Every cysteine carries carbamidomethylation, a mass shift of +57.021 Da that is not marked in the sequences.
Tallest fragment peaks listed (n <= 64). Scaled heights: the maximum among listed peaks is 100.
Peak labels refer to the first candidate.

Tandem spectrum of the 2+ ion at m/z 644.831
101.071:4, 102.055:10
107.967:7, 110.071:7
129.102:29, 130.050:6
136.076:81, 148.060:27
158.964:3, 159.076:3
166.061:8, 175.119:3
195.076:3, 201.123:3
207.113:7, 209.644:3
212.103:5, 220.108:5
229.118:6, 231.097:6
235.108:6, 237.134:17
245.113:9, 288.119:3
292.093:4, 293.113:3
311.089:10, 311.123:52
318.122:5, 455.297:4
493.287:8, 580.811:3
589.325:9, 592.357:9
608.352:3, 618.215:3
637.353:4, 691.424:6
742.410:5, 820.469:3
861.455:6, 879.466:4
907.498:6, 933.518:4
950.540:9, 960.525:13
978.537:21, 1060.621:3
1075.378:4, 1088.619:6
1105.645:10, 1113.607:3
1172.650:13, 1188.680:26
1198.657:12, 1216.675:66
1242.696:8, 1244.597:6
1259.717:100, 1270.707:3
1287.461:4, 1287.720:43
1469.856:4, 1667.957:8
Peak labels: 148.060 y1+, 311.123 y2+, 237.134 b2+, 493.287 b4+, 592.357 b5+, 691.424 b6+, 820.469 b7+, 907.498 b8+, 978.537 b9+, 130.050 y1-H2O+, 293.113 y2-H2O+, 960.525 b9-H2O+, 950.540 a9+, 288.119 internal ESA, 455.297 internal KQVV, 101.071 imm(Q), 102.055 imm(E), 110.071 imm(H), 136.076 imm(Y)
Best hit: VHKQVVESAYE [very high, 99%]
Modified residues: none
Molecular formula: C57H89N15O19
Share of listed intensity explained: 37%
Backbone bonds with an ion: 8 of 10
From protein: L-lactate dehydrogenase A chain (LDHA, P00338)
Residues: 230-240

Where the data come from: Sampled organism(s): Homo sapiens. The study maps phosphorylation sites on recombinant human Sgk3 kinase purified from two expression hosts, insect Sf9 cells and human HEK 293T cells, to check stimulation loop, turn motif and hydrophobic motif phosphorylation. Each purified protein was digested with GluC and analysed by LC-MS/MS. Sample details: strain: HEK 293T cells (expression host); material: purified recombinant Sgk3 protein; extract: GluC digest. The digesting enzyme was Glu-C. Mass spectrometer used: Q Exactive. The software merged each recognised isotope cluster into one peak at charge 1.